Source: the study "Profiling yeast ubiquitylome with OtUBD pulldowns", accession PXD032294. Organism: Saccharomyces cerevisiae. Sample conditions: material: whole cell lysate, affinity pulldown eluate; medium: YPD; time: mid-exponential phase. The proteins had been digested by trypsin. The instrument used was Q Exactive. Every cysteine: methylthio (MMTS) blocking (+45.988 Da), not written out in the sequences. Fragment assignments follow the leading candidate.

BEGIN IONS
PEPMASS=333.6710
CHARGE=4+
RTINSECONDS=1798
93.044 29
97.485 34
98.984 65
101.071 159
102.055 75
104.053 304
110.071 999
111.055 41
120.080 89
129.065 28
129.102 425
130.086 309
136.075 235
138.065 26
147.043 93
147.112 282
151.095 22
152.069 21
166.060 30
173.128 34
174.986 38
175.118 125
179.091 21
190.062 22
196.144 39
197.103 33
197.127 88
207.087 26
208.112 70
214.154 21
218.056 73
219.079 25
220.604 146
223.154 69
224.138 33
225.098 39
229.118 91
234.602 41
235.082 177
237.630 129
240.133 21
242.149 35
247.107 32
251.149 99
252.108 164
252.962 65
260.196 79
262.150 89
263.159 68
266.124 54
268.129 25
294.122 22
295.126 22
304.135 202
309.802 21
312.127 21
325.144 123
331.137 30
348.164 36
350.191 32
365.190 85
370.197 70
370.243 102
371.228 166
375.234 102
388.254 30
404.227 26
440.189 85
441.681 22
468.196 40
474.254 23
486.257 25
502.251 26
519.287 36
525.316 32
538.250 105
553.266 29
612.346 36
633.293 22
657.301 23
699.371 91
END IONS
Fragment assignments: imm(H) (110.07); y1-H2O (129.10); y1-NH3 (130.09); imm(M) (104.05); y1 (147.11); b2-NH3 (235.08); y3-NH3 (371.23); b2 (252.11); imm(Q) (101.07); y3-H2O (370.24); internal-HL (251.15); y6 (699.37); internal-SSHQ (440.19); b3 (365.19); y2 (260.20); internal-HL-CO (223.15); y4++ (263.16); internal-HQ (266.12); internal-SH (225.10); b3-NH3 (348.16); y5 (612.35); internal-QL (242.15); internal-SH-CO (197.10); y6++ (350.19); y4 (525.32); y3 (388.25); internal-SH-H2O (207.09); b4 (502.25); internal-MS (219.08); a4 (474.25); b5 (633.29); internal-SSH (312.13); internal-QL-CO (214.15)
Possible identities:
  NHLHMSSHQLK (confidence 99%)
Molecular formula: C56H90N20O16S | Error: -1.2 ppm | Protein's organism: Saccharomyces cerevisiae | Measured neutral mass: 1330.655 Da